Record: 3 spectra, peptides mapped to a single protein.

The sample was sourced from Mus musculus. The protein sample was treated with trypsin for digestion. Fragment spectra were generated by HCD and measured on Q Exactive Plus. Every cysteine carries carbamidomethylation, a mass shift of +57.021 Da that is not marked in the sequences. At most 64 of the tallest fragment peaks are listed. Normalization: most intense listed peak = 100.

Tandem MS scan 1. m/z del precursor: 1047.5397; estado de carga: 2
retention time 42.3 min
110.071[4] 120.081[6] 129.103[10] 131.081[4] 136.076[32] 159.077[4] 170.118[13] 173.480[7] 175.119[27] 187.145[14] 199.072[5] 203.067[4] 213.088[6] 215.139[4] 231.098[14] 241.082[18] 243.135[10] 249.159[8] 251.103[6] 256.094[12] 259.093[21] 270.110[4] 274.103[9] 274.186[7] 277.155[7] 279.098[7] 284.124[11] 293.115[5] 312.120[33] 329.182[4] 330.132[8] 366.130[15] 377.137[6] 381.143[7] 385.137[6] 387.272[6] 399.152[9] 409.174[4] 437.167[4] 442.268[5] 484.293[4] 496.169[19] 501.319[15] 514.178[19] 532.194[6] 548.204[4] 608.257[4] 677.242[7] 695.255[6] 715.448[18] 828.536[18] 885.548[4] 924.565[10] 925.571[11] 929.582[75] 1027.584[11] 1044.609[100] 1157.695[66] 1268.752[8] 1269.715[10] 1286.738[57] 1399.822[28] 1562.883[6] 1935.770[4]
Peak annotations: 175.119 y1+ +R | 274.186 y2+ +V | 387.272 y3+ +L | 501.319 y4+ +N | 715.448 y5+ +K(hib) | 828.536 y6+ +I | 929.582 y7+ +T | 1044.609 y8+ +D | 1157.695 y9+ +L | 1286.738 y10+ +E | 1399.822 y11+ +L | 1562.883 y12+ +Y | 259.093 b2+ +EE | 330.132 b3+ +A | 532.194 b5+ +SD | 695.255 b6+ +Y | 484.293 y4-NH3+ | 1027.584 y8-NH3+ | 1269.715 y10-NH3+ | 241.082 b2-H2O+ | 312.120 b3-H2O+ | 399.152 b4-H2O+ | 514.178 b5-H2O+ | 677.242 b6-H2O+ | 231.098 a2+ | 131.081 internal-AS-CO | 159.077 internal-AS | 187.145 internal-TI-CO | 203.067 internal-SD | 215.139 internal-TI | 243.135 internal-LE | 249.159 internal-YL-CO | 251.103 internal-DY-CO | 256.094 internal-ASD-H2O | 274.103 internal-ASD | 277.155 internal-YL | 279.098 internal-DY | 329.182 internal-K(hib)N | 366.130 internal-SDY | 437.167 internal-ASDY | 442.268 internal-IK(hib)N | 136.076 Imm-Y
Rank 1: EEASDYLELDTIK(hib)NLVR, probability 90%

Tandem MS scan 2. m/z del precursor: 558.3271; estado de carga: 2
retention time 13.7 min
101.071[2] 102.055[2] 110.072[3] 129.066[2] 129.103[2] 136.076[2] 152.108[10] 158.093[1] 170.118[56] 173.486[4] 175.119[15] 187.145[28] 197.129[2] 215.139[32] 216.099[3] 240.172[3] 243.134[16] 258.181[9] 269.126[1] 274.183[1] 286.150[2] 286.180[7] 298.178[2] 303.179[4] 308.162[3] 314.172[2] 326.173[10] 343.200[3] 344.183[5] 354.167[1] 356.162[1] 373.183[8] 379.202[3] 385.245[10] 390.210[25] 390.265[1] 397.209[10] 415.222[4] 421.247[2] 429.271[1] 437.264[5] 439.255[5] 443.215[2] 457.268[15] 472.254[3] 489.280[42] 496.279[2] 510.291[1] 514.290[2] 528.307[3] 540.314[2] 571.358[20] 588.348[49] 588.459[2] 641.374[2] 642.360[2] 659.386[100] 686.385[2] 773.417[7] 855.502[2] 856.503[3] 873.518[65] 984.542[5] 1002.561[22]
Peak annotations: 175.119 y1+ +R | 303.179 y2+ +Q | 390.210 y3+ +S | 489.280 y4+ +V | 588.348 y5+ +V | 659.386 y6+ +A | 873.518 y7+ +K(hib) | 437.264 y7++ | 1002.561 y8+ +E | 243.134 b2+ +IE | 457.268 b3+ +K(hib) | 528.307 b4+ +A | 158.093 y1-NH3+ | 286.150 y2-NH3+ | 373.183 y3-NH3+ | 472.254 y4-NH3+ | 641.374 y6-H2O+ | 642.360 y6-NH3+ | 855.502 y7-H2O+ | 984.542 y8-H2O+ | 439.255 b3-H2O+ | 510.291 b4-H2O+ | 215.139 a2+ | 429.271 a3+ | 216.099 internal-SQ | 326.173 internal-EK(hib)-H2O | 344.183 internal-EK(hib) | 385.245 internal-K(hib)AV | 397.209 internal-EK(hib)A-H2O | 415.222 internal-EK(hib)A | 514.290 internal-EK(hib)AV | 101.071 Imm-Q | 102.055 Imm-E
Rank 1: IEK(hib)AVVSQR, probability 90%

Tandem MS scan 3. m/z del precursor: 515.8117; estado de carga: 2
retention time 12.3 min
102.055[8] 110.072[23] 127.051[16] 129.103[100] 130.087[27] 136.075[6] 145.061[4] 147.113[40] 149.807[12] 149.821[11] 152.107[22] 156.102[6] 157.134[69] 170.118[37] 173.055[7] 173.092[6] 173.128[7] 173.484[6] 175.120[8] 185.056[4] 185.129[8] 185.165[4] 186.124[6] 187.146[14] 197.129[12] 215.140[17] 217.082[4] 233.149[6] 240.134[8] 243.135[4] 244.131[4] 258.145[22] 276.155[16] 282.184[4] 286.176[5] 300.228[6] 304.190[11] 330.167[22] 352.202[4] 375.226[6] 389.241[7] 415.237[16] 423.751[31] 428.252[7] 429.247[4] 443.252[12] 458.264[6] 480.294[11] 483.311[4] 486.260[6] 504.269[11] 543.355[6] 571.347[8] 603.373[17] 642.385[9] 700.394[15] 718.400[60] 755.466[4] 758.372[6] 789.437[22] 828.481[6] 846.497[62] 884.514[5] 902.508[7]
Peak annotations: 147.113 y1+ +K | 276.155 y2+ +E | 389.241 y3+ +I | 603.373 y4+ +K(hib) | 718.400 y5+ +D | 846.497 y6+ +K | 423.751 y6++ | 480.294 y7++ +L | 185.129 b2+ +AL | 428.252 b4+ +KD | 642.385 b5+ +K(hib) | 755.466 b6+ +I | 884.514 b7+ +E | 129.103 y1-H2O+ | 130.087 y1-NH3+ | 258.145 y2-H2O+ | 700.394 y5-H2O+ | 828.481 y6-H2O+ | 415.237 y6-NH3++ | 157.134 a2+ | 215.140 internal-IE-CO | 243.135 internal-IE | 244.131 internal-KD | 330.167 internal-DK(hib) | 443.252 internal-DK(hib)I | 458.264 internal-KDK(hib) | 571.347 internal-LKDK(hib) | 102.055 Imm-E
Rank 1: ALKDK(hib)IEK, probability 90%

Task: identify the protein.
Endoplasmin (Hsp90b1, P08113).

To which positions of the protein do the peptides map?
EEASDYLELDTIKNLVR (253-269), ALKDKIEK (626-633), IEKAVVSQR (631-639).

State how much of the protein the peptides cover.
31 out of 802 residues (4%).